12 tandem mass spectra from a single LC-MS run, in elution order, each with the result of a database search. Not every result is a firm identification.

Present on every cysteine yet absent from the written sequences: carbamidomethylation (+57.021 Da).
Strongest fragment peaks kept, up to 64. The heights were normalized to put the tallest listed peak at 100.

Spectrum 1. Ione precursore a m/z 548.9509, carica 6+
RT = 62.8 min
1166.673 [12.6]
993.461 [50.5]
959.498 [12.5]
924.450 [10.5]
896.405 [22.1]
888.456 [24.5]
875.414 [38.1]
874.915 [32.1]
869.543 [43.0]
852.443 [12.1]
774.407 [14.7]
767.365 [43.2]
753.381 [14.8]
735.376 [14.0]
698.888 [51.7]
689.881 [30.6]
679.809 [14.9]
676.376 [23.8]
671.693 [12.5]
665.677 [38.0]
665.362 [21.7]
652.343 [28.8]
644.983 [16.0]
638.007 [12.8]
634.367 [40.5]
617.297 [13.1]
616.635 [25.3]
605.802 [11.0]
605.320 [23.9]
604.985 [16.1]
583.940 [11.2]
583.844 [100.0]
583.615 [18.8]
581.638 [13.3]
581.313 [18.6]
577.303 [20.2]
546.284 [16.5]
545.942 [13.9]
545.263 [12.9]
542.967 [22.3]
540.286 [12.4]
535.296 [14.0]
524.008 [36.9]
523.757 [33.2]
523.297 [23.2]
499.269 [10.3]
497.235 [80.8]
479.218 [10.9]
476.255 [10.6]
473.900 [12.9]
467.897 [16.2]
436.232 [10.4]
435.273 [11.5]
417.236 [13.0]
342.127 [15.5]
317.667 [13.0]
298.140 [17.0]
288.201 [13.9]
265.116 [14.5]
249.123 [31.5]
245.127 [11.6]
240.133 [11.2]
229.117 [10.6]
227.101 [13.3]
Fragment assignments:
ion	m/z
y4	523.297
y5 +E	652.343
y6 +D	767.365
y7 +E	896.405
y8 +P	993.461
y8++	497.235
y11++ +TYT	679.809
y17+++	644.983
y5-H2O++	317.667
b6-H2O	665.362
b7-NH3	753.381
b8-NH3	852.443
b9-NH3++	476.255
b10-H2O++	540.286
internal PED	342.127
Suggested sequence: QTIKPDSVVEEKPGIHAVTYTPEDEGRYK with an M+2 precursor (0.90)
Formula: C145H228N38O49
Share of listed intensity explained: 27%
Protein match: Calponin-homology (CH) domain-containing protein (NEMVEDRAFT_v1g239614, A7RNL3)
Protein positions: 1717-1745
Taxon: Nematostella vectensis

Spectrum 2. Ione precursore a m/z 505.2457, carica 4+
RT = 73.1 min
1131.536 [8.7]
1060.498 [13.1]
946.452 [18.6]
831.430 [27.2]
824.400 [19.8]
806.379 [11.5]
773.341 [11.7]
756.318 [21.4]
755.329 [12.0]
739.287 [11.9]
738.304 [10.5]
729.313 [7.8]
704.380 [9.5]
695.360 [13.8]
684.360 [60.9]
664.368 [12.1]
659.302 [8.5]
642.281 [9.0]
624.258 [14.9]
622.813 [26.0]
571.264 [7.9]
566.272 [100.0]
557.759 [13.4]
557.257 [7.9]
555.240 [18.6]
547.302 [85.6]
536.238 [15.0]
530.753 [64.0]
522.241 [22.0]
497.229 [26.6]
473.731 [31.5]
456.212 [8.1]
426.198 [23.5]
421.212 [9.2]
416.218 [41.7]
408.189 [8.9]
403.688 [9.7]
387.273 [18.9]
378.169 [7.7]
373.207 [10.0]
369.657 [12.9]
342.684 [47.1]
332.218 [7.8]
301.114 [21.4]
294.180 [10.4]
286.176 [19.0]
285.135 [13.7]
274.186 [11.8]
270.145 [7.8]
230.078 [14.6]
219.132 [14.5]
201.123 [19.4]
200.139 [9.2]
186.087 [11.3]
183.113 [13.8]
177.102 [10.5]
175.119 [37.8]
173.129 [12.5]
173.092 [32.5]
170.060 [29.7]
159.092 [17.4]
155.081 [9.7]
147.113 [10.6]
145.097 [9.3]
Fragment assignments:
ion	m/z
y1 +R	175.119
y2 +V	274.186
y3 +L	387.273
y4 +C	547.302
y5 +H	684.360
y5++	342.684
y6 +F	831.430
y6++	416.218
y7 +N(deam)	946.452
y7++	473.731
y8 +N	1060.498
y8++	530.753
y9 +A	1131.536
y9++	566.272
y10++ +L	622.813
b6	659.302
b7 +N	773.341
y8-NH3++	522.241
y9-NH3++	557.759
b4-NH3	426.198
b5-NH3	555.240
b7-H2O	755.329
b7-NH3	756.318
b7-H2O++	378.169
internal AN	186.087
internal AK	200.139
internal NN(deam)	230.078
internal FH	285.135
internal ANN(deam)	301.114
Suggested sequence: QAKDESNLANN(deam)FHCLVR with an M+1 precursor (0.90)
Formula: C84H133N27O29S
Share of listed intensity explained: 63%
Protein match: Uncharacterized protein (NEMVEDRAFT_v1g233699, A7SXL2)
Protein positions: 194-210
Taxon: Nematostella vectensis

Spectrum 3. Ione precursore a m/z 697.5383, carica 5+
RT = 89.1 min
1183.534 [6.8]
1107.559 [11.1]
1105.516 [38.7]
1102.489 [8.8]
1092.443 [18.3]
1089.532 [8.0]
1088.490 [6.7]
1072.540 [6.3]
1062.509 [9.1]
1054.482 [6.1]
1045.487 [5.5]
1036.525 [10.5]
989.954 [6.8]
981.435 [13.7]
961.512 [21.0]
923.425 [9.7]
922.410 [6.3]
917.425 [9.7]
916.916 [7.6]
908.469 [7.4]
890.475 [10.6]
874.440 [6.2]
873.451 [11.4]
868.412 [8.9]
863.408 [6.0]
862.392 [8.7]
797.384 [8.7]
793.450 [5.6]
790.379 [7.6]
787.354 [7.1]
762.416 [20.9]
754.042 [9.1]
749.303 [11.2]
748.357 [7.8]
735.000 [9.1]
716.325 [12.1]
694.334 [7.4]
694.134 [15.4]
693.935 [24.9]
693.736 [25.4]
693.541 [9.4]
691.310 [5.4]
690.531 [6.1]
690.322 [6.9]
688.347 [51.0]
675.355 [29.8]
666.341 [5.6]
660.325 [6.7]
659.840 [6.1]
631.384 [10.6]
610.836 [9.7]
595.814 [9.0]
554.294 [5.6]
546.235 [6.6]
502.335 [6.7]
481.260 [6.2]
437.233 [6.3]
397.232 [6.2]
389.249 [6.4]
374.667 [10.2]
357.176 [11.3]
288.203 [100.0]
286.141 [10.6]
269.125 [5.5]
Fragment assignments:
ion	m/z
y3 +NKK	389.249
y4 +L	502.335
y5 +E	631.384
y6 +M	762.416
y7 +Q	890.475
y8 +A	961.512
y8++	481.260
y10++ +TQ	595.814
y12++ +GA	659.840
y13++ +G	688.347
y20+++	754.042
y23+++ +DDL	868.412
b16++	989.954
y7-NH3	873.451
y7-NH3++	437.233
y9-NH3	1072.540
b6-NH3	749.303
b6-H2O++	374.667
b7-NH3	862.392
b9-NH3	1092.443
b9-H2O++	546.235
b15-NH3++	916.916
b16-NH3++	981.435
b17-NH3++	1045.487
b19-NH3++	1102.489
parent-H2O^5	693.541
parent-NH3^5	693.736
internal LNE	357.176
parent-NH3^5 13C	693.935
parent-NH3^5 13C2	694.134
parent-NH3^5 13C3	694.334
b15-NH3++ 13C	917.425
Suggested sequence: QELEHELDDLNERLDEQGGATQAQMELNKK with an M+2 precursor (0.85)
Formula: C143H233N43O56S
Share of listed intensity explained: 50%
Protein match: Myosin motor domain-containing protein (NEMVEDRAFT_v1g60683, A7RUF8)
Protein positions: 419-448
Taxon: Nematostella vectensis

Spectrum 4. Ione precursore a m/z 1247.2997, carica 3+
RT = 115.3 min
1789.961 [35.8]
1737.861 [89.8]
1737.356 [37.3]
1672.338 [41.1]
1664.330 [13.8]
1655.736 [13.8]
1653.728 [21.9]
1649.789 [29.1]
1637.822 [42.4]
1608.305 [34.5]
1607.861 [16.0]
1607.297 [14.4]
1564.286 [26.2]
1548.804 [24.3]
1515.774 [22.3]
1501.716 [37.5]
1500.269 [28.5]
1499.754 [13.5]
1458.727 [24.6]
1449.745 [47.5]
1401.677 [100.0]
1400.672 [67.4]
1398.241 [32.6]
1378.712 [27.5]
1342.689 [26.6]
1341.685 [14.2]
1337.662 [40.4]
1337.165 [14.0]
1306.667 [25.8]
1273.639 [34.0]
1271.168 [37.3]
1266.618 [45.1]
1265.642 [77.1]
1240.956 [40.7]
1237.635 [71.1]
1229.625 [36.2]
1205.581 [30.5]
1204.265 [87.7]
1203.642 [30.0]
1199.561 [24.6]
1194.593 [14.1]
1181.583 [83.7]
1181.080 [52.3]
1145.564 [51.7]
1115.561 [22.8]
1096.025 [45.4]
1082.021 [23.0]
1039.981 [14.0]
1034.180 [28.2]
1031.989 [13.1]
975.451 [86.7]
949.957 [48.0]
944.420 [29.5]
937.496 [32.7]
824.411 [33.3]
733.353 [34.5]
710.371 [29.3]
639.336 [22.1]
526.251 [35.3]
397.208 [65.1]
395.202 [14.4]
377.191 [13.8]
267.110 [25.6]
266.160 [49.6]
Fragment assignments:
ion	m/z
y3 +YSK	397.208
y4 +E	526.251
y5 +L	639.336
y6 +A	710.371
y7 +N	824.411
y8 +L	937.496
y10 +QE	1194.593
y11 +A	1265.642
y12 +I	1378.712
y13 +A	1449.745
y14 +V	1548.804
y16 +QI	1789.961
y24++	1341.685
y25++ +L	1398.241
y30+++	1115.561
y31++ +E	1737.356
y32+++ +H	1204.265
b2 +KH	266.160
b3 +E	395.202
b8	944.420
b11 +LAA	1199.561
b17++	975.451
b19++ +QI	1096.025
b20++ +V	1145.564
b21++ +A	1181.080
b22++ +I	1237.635
b24++ +AQ	1337.165
b25++ +E	1401.677
b29++	1607.297
y30-NH3++	1664.330
b3-H2O	377.191
parent-H2O+++	1240.956
internal HE	267.110
b21++ 13C	1181.583
b24++ 13C	1337.662
y31++ 13C	1737.861
Suggested sequence: KHEAFESDLAAHQDRVDQIVAIAQELNALEYSK with an M+1 precursor (0.99)
Formula: C163H256N46O55
Share of listed intensity explained: 64%

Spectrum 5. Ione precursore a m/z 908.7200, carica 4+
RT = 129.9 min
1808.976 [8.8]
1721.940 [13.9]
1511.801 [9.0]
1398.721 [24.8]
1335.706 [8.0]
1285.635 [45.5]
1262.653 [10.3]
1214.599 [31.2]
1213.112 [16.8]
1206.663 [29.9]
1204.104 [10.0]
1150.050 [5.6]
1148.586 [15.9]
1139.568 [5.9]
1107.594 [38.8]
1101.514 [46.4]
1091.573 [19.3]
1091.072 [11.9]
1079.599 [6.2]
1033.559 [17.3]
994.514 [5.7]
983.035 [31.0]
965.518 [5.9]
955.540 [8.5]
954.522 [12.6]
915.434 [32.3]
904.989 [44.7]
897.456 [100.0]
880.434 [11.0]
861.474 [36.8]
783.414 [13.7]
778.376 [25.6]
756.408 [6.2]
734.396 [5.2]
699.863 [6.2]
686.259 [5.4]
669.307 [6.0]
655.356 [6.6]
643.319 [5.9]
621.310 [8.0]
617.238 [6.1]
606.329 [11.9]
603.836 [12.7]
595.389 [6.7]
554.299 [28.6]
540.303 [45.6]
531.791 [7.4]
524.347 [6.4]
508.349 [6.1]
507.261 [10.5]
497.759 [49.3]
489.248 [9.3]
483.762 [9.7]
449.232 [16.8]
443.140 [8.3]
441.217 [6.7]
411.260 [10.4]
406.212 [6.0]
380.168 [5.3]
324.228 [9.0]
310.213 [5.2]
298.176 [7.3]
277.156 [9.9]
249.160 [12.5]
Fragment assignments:
ion	m/z
y3 +CVK	406.212
y4 +T	507.261
y5 +V	606.329
y7 +GD	778.376
y8 +H	915.434
y9 +W	1101.514
y10 +I	1214.599
y11 +A	1285.635
y11++	643.319
y12 +I	1398.721
y12++	699.863
y13 +L	1511.801
y13++	756.408
y15 +PL	1721.940
y15++	861.474
y16 +S	1808.976
y16++	904.989
y17++ +V	954.522
y18++ +G	983.035
y19++ +T	1033.559
y20++ +D	1091.072
y21++ +D	1148.586
y22++ +E	1213.112
b2 +YL	277.156
b5 +LQH	655.356
b7 +GA	783.414
b8 +N	897.456
b8++	449.232
b9 +P	994.514
b9++	497.759
b10 +L	1107.594
b10++	554.299
b11 +V	1206.663
b11++	603.836
b12 +E	1335.706
y4-H2O	489.248
y22-H2O++	1204.104
b8-NH3	880.434
a2	249.160
a10	1079.599
internal SPL	298.176
internal PLV	310.213
internal PLL	324.228
internal HGAN	380.168
internal SPLL	411.260
internal PLLIA	508.349
internal PLVEDD	669.307
y20++ 13C	1091.573
Suggested sequence: YLLQHGANPLVEDDTGVSPLLIAIWHGDVTCVK with an M+1 precursor (0.99)
Formula: C164H256N42O49S
Share of listed intensity explained: 86%
Protein match: Myotrophin (NEMVEDRAFT_v1g236771, A7RZ60)
Protein positions: 62-94
Taxon: Nematostella vectensis

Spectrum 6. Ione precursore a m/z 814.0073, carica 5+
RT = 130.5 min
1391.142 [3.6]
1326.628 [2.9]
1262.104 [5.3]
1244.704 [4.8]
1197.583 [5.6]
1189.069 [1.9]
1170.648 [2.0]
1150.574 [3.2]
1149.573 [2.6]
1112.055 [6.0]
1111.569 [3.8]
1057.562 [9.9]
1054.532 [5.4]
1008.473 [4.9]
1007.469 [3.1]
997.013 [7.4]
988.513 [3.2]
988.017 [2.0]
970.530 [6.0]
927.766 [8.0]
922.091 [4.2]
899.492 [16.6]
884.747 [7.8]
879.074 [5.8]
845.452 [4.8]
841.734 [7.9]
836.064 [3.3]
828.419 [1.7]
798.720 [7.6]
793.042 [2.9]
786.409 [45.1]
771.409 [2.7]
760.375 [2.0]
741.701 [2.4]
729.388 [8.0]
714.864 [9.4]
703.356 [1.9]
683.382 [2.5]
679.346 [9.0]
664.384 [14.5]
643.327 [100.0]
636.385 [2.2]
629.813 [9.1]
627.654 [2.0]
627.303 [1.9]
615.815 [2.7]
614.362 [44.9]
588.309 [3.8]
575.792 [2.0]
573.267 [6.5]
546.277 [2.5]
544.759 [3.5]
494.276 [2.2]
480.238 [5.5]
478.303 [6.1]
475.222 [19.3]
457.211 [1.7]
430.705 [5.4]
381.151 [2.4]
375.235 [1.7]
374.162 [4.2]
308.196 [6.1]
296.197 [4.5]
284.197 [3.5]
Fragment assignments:
ion	m/z
y3 +SIR	375.235
y6 +PAA	614.362
y7 +D	729.388
y8 +G	786.409
y9 +L	899.492
y10 +A	970.530
y11 +S	1057.562
y12 +L	1170.648
b4	381.151
b7++ +THQ	374.162
b8++ +L	430.705
b9++ +V	480.238
b10++ +E	544.759
b11++ +G	573.267
b12++ +L	629.813
b13++ +V	679.346
b14++ +A	714.864
b15++ +I	771.409
b16++ +N	828.419
b19++ +HSI	997.013
b20++ +D	1054.532
b20+++	703.356
b22+++ +NG	760.375
b23++ +D	1197.583
b23+++	798.720
b24++ +E	1262.104
b24+++	841.734
b25++ +E	1326.628
b25+++	884.747
b26++ +E	1391.142
b26+++	927.766
b19-H2O++	988.017
b19-NH3++	988.513
b23-NH3++	1189.069
internal LVA	284.197
Suggested sequence: HAGDTHQLVEGLVAINHSIDNGDEEELLSALGDPAASIR with an M+2 precursor (0.99)
Formula: C172H275N51O63
Share of listed intensity explained: 54%
Protein match: Uncharacterized protein (NEMVEDRAFT_v1g370, A7SXE4)
Protein positions: 78-116
Taxon: Nematostella vectensis

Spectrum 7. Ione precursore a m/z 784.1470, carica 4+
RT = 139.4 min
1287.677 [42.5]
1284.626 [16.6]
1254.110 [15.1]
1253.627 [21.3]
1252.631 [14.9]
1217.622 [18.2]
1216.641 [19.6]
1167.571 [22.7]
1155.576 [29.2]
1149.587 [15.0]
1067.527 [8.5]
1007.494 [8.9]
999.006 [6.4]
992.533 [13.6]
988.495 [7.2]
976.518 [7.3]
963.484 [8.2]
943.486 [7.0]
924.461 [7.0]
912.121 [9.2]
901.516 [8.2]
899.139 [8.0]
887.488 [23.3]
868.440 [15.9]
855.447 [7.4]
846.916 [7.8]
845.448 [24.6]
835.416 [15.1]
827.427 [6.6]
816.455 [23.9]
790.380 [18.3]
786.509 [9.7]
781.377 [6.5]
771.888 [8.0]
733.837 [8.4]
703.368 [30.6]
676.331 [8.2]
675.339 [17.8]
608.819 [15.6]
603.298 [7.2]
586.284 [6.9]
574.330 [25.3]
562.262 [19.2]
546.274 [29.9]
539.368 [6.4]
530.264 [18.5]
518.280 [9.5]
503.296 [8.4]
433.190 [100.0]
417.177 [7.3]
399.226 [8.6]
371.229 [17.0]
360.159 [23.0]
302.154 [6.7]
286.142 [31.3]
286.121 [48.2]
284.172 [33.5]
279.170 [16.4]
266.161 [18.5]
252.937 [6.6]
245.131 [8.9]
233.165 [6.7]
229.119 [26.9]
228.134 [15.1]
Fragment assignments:
ion	m/z
y2 +HK	284.172
y4 +YD	562.262
y5 +L	675.339
y7 +GL	845.448
y8 +F	992.533
y9 +Y	1155.576
y10 +E	1284.626
y16++	999.006
y17++ +H	1067.527
y19++ +AE	1167.571
y21++ +AV	1252.631
y21+++	835.416
y22+++ +V	868.440
b3 +GID	286.142
b4 +L	399.226
b5 +M	530.264
b24+++	912.121
y2-H2O	266.161
y7-H2O	827.427
a4	371.229
internal MVA	302.154
internal DLM	360.159
Suggested sequence: GIDLMVAVAEHLNLDEKEYFGLLYDHK with an M+1 precursor (0.99)
Formula: C143H218N34O43S
Share of listed intensity explained: 35%
Protein match: FERM domain-containing protein (NEMVEDRAFT_v1g21807, A7SJJ3)
Protein positions: 7-33
Taxon: Nematostella vectensis

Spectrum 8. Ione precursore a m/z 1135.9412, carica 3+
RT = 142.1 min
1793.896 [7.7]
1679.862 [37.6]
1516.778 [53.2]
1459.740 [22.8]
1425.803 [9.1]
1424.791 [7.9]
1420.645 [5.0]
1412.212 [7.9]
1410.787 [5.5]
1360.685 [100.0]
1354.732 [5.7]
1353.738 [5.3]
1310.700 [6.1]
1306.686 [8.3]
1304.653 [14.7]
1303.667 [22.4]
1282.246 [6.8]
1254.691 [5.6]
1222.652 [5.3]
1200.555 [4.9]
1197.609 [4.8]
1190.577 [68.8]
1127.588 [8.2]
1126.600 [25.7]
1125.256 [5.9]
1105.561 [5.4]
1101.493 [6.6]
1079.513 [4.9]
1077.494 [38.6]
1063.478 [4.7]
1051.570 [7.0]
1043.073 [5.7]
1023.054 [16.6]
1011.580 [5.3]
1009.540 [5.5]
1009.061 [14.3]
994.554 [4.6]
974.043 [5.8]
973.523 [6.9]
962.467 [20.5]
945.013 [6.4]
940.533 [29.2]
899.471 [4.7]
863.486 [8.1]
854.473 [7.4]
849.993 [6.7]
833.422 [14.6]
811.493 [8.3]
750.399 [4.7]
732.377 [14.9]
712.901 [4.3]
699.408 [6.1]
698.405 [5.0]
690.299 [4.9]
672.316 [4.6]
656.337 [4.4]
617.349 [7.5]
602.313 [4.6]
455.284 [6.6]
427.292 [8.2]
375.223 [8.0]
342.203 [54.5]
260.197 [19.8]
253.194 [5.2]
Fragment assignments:
ion	m/z
y2 +IK	260.197
y3 +D	375.223
y5 +LE	617.349
y6 +D	732.377
y7 +T	833.422
y8 +E	962.467
y9 +D	1077.494
y10 +L	1190.577
y11 +I	1303.667
y12 +G	1360.685
y13 +V	1459.740
y14 +G	1516.778
y22++	1197.609
b3 +LDL	342.203
b4 +I	455.284
b6 +KD	698.405
b7 +L	811.493
b8 +E	940.533
b9 +A	1011.580
b10 +D	1126.600
b11 +K	1254.691
b12 +V	1353.738
b13 +A	1424.791
b13++	712.901
b16++ +STL	863.486
b17++ +Y	945.013
b18++ +G	973.523
b19++ +V	1023.054
b20++ +G	1051.570
b9-NH3	994.554
b16-H2O++	854.473
b20-NH3++	1043.073
a4	427.292
b6 13C	699.408
b12 13C	1354.732
b13 13C	1425.803
Suggested sequence: LDLIKDLEADKVASTLYGVGILDETDLEDIK with an M+1 precursor (0.99)
Formula: C151H250N34O54
Share of listed intensity explained: 75%
Protein match: Caspase-3 (NEMVEDRAFT_v1g234845, A7S364)
Protein positions: 14-44
Taxon: Nematostella vectensis

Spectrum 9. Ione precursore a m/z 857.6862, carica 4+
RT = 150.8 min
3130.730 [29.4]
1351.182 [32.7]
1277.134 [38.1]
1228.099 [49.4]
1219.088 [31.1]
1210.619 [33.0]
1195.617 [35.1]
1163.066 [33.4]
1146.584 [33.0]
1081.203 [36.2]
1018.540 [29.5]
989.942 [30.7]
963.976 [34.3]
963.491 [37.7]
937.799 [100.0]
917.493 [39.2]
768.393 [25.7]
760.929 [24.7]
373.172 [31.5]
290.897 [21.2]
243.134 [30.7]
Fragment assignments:
ion	m/z
y8	917.493
y9 +T	1018.540
y10 +Q	1146.584
y16++	963.491
y20++	1163.066
y22++ +VE	1277.134
b4	373.172
y21-NH3++	1219.088
Suggested sequence: SVADLIQFVEGTLQNM(ox)QDKFQTAEDSIVKR with an M+1 precursor (0.55)

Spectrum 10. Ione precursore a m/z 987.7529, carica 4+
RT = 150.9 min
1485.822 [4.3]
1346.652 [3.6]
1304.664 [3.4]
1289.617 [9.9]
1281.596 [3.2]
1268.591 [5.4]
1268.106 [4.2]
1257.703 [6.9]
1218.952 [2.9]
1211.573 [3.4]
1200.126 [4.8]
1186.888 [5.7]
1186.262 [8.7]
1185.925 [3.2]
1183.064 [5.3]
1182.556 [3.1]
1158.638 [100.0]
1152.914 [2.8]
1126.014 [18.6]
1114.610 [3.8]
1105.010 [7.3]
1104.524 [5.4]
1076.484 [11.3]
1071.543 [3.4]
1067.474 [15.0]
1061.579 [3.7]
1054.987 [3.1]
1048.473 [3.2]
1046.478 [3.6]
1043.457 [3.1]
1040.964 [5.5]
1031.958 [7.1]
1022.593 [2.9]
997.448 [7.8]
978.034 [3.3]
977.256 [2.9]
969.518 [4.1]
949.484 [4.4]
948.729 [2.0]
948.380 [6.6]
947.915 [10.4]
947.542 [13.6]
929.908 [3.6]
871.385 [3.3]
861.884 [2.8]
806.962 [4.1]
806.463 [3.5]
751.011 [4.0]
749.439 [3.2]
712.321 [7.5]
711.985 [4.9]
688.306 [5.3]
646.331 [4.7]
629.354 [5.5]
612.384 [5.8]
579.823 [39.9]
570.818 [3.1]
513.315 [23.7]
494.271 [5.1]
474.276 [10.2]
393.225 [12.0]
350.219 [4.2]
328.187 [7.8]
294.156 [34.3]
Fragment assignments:
ion	m/z
y5	513.315
y6 +V	612.384
y7 +H	749.439
y9 +PT	947.542
y9++	474.276
y10 +N	1061.579
y11 +P	1158.638
y11++	579.823
y12 +V	1257.703
y12++	629.354
y14 +DL	1485.822
y34+++	1185.925
y35+++ +V	1218.952
y36++++ +H	948.729
b2 +(carb)-IH	294.156
b3 +V	393.225
b4 +T	494.271
b7 +FDD	871.385
b9 +GD	1043.457
b15++	861.884
b17++ +GD	947.915
b18++ +V	997.448
b19++ +S	1040.964
b20++ +A	1076.484
b21++ +V	1126.014
b21+++	751.011
b22++ +I	1182.556
b24++ +VD	1289.617
y11-H2O++	570.818
b19-H2O++	1031.958
b20-H2O++	1067.474
internal IVD	328.187
internal PNPTHV	646.331
b22++ 13C	1183.064
y34+++ 13C	1186.262
Suggested sequence: (carb)-IHVTFDDGDNISHDLGDVSAVIVDLVPNPTHVPIGAR (0.75)

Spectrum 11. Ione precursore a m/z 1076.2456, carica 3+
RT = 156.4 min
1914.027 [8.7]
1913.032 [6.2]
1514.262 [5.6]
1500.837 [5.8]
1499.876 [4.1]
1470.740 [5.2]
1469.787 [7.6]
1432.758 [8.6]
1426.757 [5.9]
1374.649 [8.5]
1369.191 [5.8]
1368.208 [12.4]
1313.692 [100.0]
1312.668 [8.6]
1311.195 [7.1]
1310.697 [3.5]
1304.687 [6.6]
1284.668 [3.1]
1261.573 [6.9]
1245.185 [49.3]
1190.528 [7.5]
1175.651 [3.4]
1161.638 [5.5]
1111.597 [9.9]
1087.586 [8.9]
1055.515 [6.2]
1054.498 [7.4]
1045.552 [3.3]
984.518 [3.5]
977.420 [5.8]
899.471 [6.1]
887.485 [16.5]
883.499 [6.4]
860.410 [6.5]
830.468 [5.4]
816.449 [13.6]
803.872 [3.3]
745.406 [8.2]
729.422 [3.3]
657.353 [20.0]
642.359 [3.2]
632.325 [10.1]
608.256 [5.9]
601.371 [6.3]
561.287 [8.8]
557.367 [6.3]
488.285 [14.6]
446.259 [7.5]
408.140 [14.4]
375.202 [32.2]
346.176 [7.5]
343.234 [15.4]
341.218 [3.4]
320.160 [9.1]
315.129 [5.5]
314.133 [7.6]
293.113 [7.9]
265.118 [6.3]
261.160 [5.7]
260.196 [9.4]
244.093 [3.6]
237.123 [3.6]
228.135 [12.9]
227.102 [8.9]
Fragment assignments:
ion	m/z
y2 +IK	260.196
y4 +AD	446.259
y5 +D	561.287
y6 +A	632.325
y7 +L	745.406
y8 +A	816.449
y9 +A	887.485
y11 +SI	1087.586
y13 +PE	1313.692
y13++	657.353
y15 +GV	1469.787
y25++	1284.668
b2 +NL	228.135
b3 +F	375.202
b4 +L	488.285
b5 +L	601.371
b7 +GA	729.422
b8 +T	830.468
b18	1913.032
y26-NH3++	1304.687
b9-H2O	883.499
internal PE	227.102
internal LF	261.160
internal PES	314.133
internal QEG	315.129
b18 13C	1914.027
Suggested sequence: NLFLLGATAIEDKLQEGVPESIAALADADIK with an M+1 precursor (0.95)
Formula: C144H237N35O48
Share of listed intensity explained: 54%
Protein match: Phospholipid-transporting ATPase (NEMVEDRAFT_v1g10129, A7SJW8)
Protein positions: 621-651
Taxon: Nematostella vectensis

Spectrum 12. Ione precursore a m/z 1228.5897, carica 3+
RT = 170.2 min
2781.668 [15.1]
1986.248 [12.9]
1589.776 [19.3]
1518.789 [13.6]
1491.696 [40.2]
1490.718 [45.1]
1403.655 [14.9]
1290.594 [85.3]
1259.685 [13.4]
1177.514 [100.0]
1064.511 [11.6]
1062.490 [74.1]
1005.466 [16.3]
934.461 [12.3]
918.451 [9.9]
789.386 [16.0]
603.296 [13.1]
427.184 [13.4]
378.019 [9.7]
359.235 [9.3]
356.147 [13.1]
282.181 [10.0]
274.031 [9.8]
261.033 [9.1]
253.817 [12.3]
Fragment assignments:
ion	m/z
y3 +ALR	359.235
y6 +WDE	789.386
y8 +SE	1005.466
y9 +G	1062.490
y10 +D	1177.514
y11 +L	1290.594
y12 +L	1403.655
y13 +S	1490.718
y14 +V	1589.776
internal PEE	356.147
internal PEEA	427.184
Suggested sequence: FTEAATVLEDYAKDPEEAIVSLLDGSEWDEALR with an M+1 precursor (0.90)
Formula: C163H248N38O59
Share of listed intensity explained: 68%
Protein match: Elongator complex protein 1 (NEMVEDRAFT_v1g189570, A7SGD5)
Protein positions: 1047-1079
Taxon: Nematostella vectensis

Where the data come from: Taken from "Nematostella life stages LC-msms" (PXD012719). The biological material was derived from Nematostella vectensis. The proteins underwent trypsin digestion. Data were collected with HCD fragmentation on Q Exactive.